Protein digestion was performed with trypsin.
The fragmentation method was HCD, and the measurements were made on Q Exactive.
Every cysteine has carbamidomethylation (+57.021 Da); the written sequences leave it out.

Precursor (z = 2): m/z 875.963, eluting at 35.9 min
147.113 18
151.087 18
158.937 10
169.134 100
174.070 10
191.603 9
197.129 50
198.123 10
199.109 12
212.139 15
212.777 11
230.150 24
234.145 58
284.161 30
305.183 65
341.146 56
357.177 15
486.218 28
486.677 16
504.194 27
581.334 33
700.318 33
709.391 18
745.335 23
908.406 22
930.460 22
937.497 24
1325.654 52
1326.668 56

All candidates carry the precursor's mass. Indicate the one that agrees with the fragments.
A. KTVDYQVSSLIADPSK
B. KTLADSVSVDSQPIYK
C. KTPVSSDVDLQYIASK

Candidate C. Matches among the b and y ions: 3 for A, 2 for B and 8 for C.

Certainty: high, 99%
Annotated peaks:
  147.113 y1
  234.145 y2
  305.183 y3
  581.334 y5
  709.391 y6
  937.497 y8
  1325.654 y12
  230.150 b2
  212.139 b2-H2O
  284.161 int. PVS
  357.177 int. DLQ
  486.218 int. PVSSD
  1326.668 y12 M+1